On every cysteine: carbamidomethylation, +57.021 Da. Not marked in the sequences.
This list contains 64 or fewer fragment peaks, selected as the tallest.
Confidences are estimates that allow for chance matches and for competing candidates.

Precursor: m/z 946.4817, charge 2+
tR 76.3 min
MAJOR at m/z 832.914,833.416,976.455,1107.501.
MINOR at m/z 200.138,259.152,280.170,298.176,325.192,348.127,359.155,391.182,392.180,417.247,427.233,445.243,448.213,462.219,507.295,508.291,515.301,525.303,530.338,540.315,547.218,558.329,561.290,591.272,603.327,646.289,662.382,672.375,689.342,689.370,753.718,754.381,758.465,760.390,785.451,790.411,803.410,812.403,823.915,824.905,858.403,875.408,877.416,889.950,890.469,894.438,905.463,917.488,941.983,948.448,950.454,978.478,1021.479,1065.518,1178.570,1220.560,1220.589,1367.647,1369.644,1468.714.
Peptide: NIPTVFLMTDAQVADEK, probability 99%
Chemical formula: C83H134N20O28S
Monoisotopic mass: 1890.9397 Da
Explained intensity: 69%
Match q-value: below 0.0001
Explained peaks:
200.138 a_2
298.176 internal PTV
325.192 b_3
391.182 y_3
445.243 internal PTVF
462.219 y_4
507.295 b_5-H2O
525.303 b_5
558.329 internal PTVFL
561.290 y_5
672.375 b_6
689.342 y_6
689.370 internal PTVFLM
760.390 y_7
785.451 b_7
823.915 y_15-H2O^2
832.914 y_15^2
833.416 y_15^2 13C
875.408 y_8
976.455 y_9
1107.501 y_10
1220.589 y_11
1367.647 y_12

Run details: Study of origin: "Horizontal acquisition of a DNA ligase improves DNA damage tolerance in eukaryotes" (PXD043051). Sample origin: Adineta vaga. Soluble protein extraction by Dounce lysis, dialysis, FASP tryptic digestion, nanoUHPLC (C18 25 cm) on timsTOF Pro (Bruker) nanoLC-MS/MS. Conditions of this sample: material: whole animal soluble protein extract. Protein cleavage by trypsin. Spectra were acquired on timsTOF Pro.